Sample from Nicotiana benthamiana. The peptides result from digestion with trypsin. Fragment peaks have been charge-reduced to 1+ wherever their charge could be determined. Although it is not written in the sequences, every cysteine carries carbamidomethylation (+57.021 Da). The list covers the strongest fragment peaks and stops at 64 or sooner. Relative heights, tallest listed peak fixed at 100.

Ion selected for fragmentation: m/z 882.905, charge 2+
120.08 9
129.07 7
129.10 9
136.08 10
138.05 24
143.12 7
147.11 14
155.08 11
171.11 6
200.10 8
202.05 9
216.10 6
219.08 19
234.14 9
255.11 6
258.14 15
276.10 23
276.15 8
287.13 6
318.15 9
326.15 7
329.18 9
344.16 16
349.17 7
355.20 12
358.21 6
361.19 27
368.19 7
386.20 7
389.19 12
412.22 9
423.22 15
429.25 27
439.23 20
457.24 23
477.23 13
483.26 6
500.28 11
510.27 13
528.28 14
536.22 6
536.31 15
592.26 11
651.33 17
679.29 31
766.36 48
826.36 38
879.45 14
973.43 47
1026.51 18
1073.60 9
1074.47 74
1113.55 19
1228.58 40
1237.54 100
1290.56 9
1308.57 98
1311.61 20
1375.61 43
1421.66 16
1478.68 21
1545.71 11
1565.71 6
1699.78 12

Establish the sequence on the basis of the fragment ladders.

The neutral mass calculated from the precursor m/z 882.905 and charge 2+ is 1763.795 Da.

y-ion ladder, read starting at the C-terminus, from H2O plus a proton (19.018):
y1 147.11: +128.09 = K
y2 234.14: +87.03 = S
y3 349.17: +115.03 = D
y4 477.23: +128.06 = Q
y5 592.26: +115.03 = D
y6 679.29: +87.03 = S
y7 826.36: +147.07 = F
y8 973.43: +147.07 = F
y9 1074.47: +101.04 = T
y10 1237.54: +163.07 = Y
y11 1308.57: +71.03 = A
y12 1421.66: +113.09 = L/I
y13 1478.68: +57.02 = G
y14 1565.71: +87.03 = S
Mass difference, last y ion to MH+: 199.09 = maybe A + Q; order not shown

The b ladder begins at 1.007 (a proton) and is read from the N-terminus:
b ion 129.07: +128.06 = maybe Q, or A + G; order not shown
b ion 200.10: +71.03 = A
b ion 287.13: +87.03 = S
b ion 344.16: +57.03 = G
b ion 457.24: +113.08 = L/I
b ion 528.28: +71.04 = A

Partial sequence: <gap 128.06>ASGLAYTFFSDQDSK. Each L may be isoleucine.

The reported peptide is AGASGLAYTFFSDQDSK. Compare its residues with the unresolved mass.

AG weighs 128.059, for the gap of 128.06.
Its calculated mass is 1763.800 Da, and the precursor gives 1763.795.

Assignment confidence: 0.99
Ions assigned: 120.08 imm(F) | 129.07 b2 | 129.10 y1-H2O | 136.08 imm(Y) | 143.12 int GL-CO | 147.11 y1 | 171.11 int GL | 200.10 b3 | 216.10 int GAS | 234.14 y2 | 258.14 int SGL | 287.13 b4 | 326.15 b5-H2O | 329.18 int ASGL | 344.16 b5 | 349.17 y3 | 429.25 a6 | 439.23 b6-H2O | 457.24 b6 | 477.23 y4 | 500.28 a7 | 510.27 b7-H2O | 528.28 b7 | 592.26 y5 | 679.29 y6 | 826.36 y7 | 973.43 y8 | 1074.47 y9 | 1237.54 y10 | 1290.56 y11-H2O | 1308.57 y11 | 1421.66 y12 | 1478.68 y13 | 1565.71 y14